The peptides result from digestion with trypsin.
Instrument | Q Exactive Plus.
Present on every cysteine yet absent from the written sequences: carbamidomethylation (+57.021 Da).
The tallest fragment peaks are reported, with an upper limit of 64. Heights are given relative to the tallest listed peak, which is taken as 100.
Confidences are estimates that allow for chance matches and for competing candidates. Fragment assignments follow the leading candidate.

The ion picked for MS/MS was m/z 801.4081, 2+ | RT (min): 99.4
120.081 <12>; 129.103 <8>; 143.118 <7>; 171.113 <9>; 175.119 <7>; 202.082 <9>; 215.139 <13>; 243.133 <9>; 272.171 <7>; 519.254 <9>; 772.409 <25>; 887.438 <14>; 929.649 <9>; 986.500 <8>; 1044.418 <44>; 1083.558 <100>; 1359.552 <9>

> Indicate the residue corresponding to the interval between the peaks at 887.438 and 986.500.
Peak-to-peak difference 99.062; matches valine (V), residue mass 99.068.

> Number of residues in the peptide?
It has 14 residues.

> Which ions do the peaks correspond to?
y1 +R (175.119), y2 +P (272.171), y6 (772.409), y7 +D (887.438), y8 +V (986.500), y9 +P (1083.558), b2 +VA (171.113), b5 +SNF (519.254), a2 (143.118), int(SN) (202.082), imm. F (120.081)

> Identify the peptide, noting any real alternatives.
VASNFPVDLSHYPR
How sure: very strong, 99%
Not ruled out: none

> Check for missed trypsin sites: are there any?
It has none.